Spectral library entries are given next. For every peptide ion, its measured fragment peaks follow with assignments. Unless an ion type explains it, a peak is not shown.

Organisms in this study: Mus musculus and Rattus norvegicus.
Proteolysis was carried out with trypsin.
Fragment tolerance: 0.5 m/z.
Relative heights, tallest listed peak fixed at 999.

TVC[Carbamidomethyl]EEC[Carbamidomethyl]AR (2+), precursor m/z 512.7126
173.1	205	a_2
175.1	37	y_1
201.1	145	b_2
246.2	37	y_2
361.2	77	b_3
403.6	83	y_6-H2O++
406.2	100	y_3
412.7	776	y_6++
535.3	175	y_4
601.3	29	b_5-H2O
664.3	229	y_5
824.3	999	y_6
How sure: high, 99%

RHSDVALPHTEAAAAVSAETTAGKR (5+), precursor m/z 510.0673
248.6	159	b_4++
317.2	88	y_6++
333.7	102	b_6++
360.3	146	y_3
417.4	145	y_8++
431.4	176	y_4
432.5	69	y_4 13C
438.7	88	b_8++
460.9	999	y_9++
532.4	216	y_5
546.1	358	y_11++
557.8	150	b_10++ or y_17+++
581.4	146	y_12++
590.4	344	y_18+++
595.3	94	b_5
616.3	84	y_6-NH3
617.1	77	y_13++
628.1	133	y_19+++
633.4	329	y_6
634.6	105	y_6 13C
651.7	249	y_20+++
652.4	81	y_14++
657.9	161	b_12++
666.4	220	b_6
684.4	122	b_13-H2O++ or y_21+++
693.5	427	b_13++
717.1	124	y_15++
720.1	247	b_14-H2O++
729.1	490	b_14++
744.5	72	y_7-H2O
755.6	163	b_15-H2O++
762.4	96	y_7
764.7	578	b_15++
767.5	200	y_16++
779.5	95	b_7
833.6	68	y_8
How sure: high, 99%

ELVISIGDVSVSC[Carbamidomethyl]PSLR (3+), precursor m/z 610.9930
288.2	104	y_2
360.3	145	y_6++
437.3	189	b_4-H2O
472.3	750	y_4
524.4	114	b_5-H2O
560.3	432	y_10++
632.3	440	y_5
655.4	113	b_6
688.9	174	y_13++
719.4	999	y_6
745.4	207	y_14++
818.4	115	y_7
827.5	106	b_8
887.5	119	y_8-H2O
905.5	139	y_8
How sure: high, 99%

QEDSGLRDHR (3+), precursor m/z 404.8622
175.1	118	y_1
241.1	156	b_2-NH3
312.2	956	y_2
355.2	142	b_3-H2O
377.3	183	y_6++
420.8	258	y_7++
442.3	999	b_8-H2O++ or b_4-H2O
478.3	338	y_8++
How sure: high, 99%

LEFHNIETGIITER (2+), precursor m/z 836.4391
405.2	115	y_3
499.3	122	a_4
509.2	38	b_4-H2O
518.3	218	y_4
519.4	36	y_4 13C
527.3	115	b_4
528.3	44	b_4 13C
623.3	48	b_5-H2O
624.3	127	b_5-NH3
625.3	46	b_5-NH3 13C
631.4	48	y_5
688.3	299	y_6
689.4	99	y_6 13C
715.6	357	y_12++
726.4	102	a_6
737.4	95	b_6-NH3
738.5	37	b_6-NH3 13C
754.4	320	b_6
755.4	99	b_6 13C
789.5	445	y_7
790.4	155	y_7 13C
866.3	49	b_7-NH3
883.4	154	b_7
884.4	51	b_7 13C
900.5	117	y_8-H2O
901.6	45	y_8-H2O 13C
918.5	999	y_8
919.5	325	y_8 13C
966.6	51	b_8-H2O
984.5	47	b_8
1031.6	635	y_9
1032.6	271	y_9 13C
1041.5	42	b_9
1127.6	44	y_10-H2O
1128.6	86	y_10-NH3
1145.6	847	y_10
1146.6	408	y_10 13C
1154.7	135	b_10
1155.6	52	b_10 13C
1267.6	63	b_11
1282.7	87	y_11
1283.7	35	y_11 13C
How sure: high, 99%